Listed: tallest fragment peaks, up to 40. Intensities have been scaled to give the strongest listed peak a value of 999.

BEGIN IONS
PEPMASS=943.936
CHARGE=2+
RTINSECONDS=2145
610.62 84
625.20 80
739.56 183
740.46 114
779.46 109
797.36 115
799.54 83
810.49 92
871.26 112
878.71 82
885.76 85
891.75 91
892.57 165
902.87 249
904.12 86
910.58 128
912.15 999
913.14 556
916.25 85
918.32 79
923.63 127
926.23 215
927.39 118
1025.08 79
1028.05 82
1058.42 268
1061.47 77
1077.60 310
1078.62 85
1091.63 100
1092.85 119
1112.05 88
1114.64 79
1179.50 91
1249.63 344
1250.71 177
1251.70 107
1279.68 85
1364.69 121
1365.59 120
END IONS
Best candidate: M(ox)FDLN(deam)GDGKLGLSEMSR
Assignment confidence: 0.98
Alternatives: none found
PTMs: oxidation on M1 and deamidation on N5; Molecular formula: C78H127N21O29S2; Calculated monoisotopic mass: 1885.8550 Da; Share of listed intensity explained: 23%; Cleavages seen: 6 of 16; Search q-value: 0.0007
What each peak is:
ion	m/z
y14^2	739.56
y7	779.46
y8	892.57
y10	1077.60
y10 iso1	1078.62
y12	1249.63
y12 iso1	1250.71
y13	1364.69

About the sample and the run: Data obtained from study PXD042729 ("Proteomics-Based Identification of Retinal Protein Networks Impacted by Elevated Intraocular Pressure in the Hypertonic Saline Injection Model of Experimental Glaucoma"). Origin (species): Rattus norvegicus. Experimental condition: strain: Brown Norway; material: retina; health: ocular hypertension; treatment: hypertonic saline episcleral vein injection; time: 3 weeks after ocular hypertension. Proteolysis was carried out with trypsin. The mass spectrometer was LTQ Orbitrap Velos. Fragment m/z values are accurate only to about 0.5.